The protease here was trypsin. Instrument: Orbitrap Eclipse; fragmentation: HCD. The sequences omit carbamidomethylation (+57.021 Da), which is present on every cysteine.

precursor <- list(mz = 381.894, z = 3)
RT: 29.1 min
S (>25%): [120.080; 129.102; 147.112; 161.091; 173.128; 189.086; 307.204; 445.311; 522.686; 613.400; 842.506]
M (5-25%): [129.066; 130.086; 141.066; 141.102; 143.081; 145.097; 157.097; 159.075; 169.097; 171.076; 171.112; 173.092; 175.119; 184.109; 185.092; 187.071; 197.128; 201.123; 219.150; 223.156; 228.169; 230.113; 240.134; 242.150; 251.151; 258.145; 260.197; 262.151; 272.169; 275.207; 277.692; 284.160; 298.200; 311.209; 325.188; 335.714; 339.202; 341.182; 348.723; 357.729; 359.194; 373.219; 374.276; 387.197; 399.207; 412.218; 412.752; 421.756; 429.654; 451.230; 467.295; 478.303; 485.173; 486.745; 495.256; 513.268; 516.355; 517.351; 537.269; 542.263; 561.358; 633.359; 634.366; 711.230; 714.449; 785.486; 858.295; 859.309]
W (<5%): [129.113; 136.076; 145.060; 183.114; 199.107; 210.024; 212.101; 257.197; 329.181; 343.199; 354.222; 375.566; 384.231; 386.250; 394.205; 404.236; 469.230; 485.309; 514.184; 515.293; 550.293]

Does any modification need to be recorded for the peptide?
No, there is none to report.

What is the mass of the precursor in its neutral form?
(m/z − 1.00728) × 3 = 1142.660 Da.

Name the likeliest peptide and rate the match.
TSLGATPAAVKK
Certainty: 0.99

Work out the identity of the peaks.
internal GA 129.066; y1-H2O 129.102; y1-NH3 130.086; internal PA-CO 141.102; internal AA 143.081; internal AT-CO 145.097; y1 147.112; a2 161.091; internal PA 169.097; b2-H2O 171.076; internal LG 171.112; internal AT 173.092; internal SL-CO 173.128; internal SL-H2O 183.114; b2 189.086; internal TP 199.107; internal SL 201.123; internal GAT-H2O 212.101; y4++ 223.156; internal VK 228.169; internal GAT 230.113; internal PAA 240.134; internal LGA 242.150; y2-H2O 257.197; internal SLG 258.145; y2 275.207; b3-H2O 284.160; y6++ 307.204; internal SLGA 329.181; internal PAAV 339.202; b4-H2O 341.182; internal LGAT 343.199; y7-H2O++ 348.723; y7++ 357.729; b4 359.194; y3 374.276; b5-H2O 412.218; y9-H2O++ 412.752; y9++ 421.756; y4 445.311; internal PAAVK 467.295; y10++ 478.303; b6-H2O 513.268; y5 516.355; y6 613.400; y7 714.449; y8 785.486; y9 842.506

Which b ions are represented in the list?
b2 and b4.

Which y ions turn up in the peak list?
y1, y2, y3, y4, y5, y6, y7, y8, y9 and y10.